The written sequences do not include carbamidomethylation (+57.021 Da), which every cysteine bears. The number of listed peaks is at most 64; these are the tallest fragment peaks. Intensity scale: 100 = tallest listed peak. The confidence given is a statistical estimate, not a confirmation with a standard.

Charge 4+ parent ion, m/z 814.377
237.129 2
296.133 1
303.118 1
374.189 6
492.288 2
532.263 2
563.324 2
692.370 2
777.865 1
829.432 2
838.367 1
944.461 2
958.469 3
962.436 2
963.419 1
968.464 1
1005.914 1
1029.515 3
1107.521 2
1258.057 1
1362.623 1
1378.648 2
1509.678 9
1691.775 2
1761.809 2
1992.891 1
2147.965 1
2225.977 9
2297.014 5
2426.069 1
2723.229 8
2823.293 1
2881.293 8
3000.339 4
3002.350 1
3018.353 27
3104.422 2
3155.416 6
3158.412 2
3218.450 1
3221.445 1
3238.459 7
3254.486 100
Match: VHHGTPLSEAPHDDAHGNFQYDHEAFLGR
P(correct): 99%
Explained intensity: 85% | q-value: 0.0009 | Protein match: Reticulocalbin-3 (Rcn3, Q8BH97) | Residues: 34-62 | Protein's organism: Mus musculus
Assigned peaks:
296.133 → internal HGT
492.288 → y4
532.263 → b5
563.324 → y5
692.370 → y6
829.432 → b8
838.367 → y22³⁺
944.461 → y8
958.469 → b9
1029.515 → b10
1107.521 → y9
1378.648 → b13
1509.678 → y27²⁺
1761.809 → y15
2147.965 → b20
2225.977 → y19
2297.014 → y20
2426.069 → b22
2723.229 → y24
2881.293 → y26
3000.339 → y27-H2O
3018.353 → y27
3155.416 → y28
3254.486 → p

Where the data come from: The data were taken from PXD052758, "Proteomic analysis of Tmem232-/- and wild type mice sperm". Biological source: Mus musculus. Conditions of this sample: material: sperm from caudal epididymis; time: 8 weeks old; multiplexed genotypes: Tmem232 knockout and wild type. Peptides were generated by digestion with trypsin. The instrument used was timsTOF Pro. Processing: isotope clusters collapsed and converted to charge 1; other peaks left as measured.